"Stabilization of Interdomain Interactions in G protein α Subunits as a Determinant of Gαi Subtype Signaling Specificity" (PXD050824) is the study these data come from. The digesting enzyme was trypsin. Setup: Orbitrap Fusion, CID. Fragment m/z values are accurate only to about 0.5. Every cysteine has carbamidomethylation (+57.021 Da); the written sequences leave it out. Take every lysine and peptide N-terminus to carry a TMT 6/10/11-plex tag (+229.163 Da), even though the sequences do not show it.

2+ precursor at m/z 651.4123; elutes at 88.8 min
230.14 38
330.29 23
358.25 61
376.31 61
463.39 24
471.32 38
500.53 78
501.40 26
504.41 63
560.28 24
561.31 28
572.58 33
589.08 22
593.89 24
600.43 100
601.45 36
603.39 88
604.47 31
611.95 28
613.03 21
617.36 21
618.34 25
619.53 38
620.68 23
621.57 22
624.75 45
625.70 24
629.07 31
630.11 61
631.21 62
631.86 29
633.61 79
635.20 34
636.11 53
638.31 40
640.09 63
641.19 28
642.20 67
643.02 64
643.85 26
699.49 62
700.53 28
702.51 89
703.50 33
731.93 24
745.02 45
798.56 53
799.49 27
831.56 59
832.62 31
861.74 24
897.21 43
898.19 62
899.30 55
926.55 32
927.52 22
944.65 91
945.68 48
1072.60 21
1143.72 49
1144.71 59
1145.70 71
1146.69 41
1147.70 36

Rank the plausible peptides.
#1 QLEVVQK (0.99)

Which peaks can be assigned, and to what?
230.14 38 none
330.29 23 a1
358.25 61 b1
376.31 61 y1
463.39 24 none
471.32 38 b2
500.53 78 none
501.40 26 none
504.41 63 y2
560.28 24 none
561.31 28 none
572.58 33 none
589.08 22 none
593.89 24 none
600.43 100 b3
601.45 36 b3 13C
603.39 88 y3
604.47 31 y3 13C
611.95 28 none
613.03 21 none
617.36 21 none
618.34 25 none
619.53 38 none
620.68 23 none
621.57 22 none
624.75 45 none
625.70 24 none
629.07 31 none
630.11 61 none
631.21 62 none
631.86 29 none
633.61 79 none
635.20 34 none
636.11 53 none
638.31 40 none
640.09 63 none
641.19 28 none
642.20 67 prec-H2O++
643.02 64 none
643.85 26 none
699.49 62 b4
700.53 28 b4 13C
702.51 89 y4
703.50 33 y4 13C
731.93 24 none
745.02 45 none
798.56 53 b5
799.49 27 b5 13C
831.56 59 y5
832.62 31 y5 13C
861.74 24 none
897.21 43 none
898.19 62 none
899.30 55 none
926.55 32 b6
927.52 22 b6 13C
944.65 91 y6
945.68 48 y6 13C
1072.60 21 none
1143.72 49 none
1144.71 59 none
1145.70 71 none
1146.69 41 none
1147.70 36 none

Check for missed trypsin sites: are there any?
Zero missed sites.

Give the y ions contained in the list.
y1, y2, y3, y4, y5 and y6.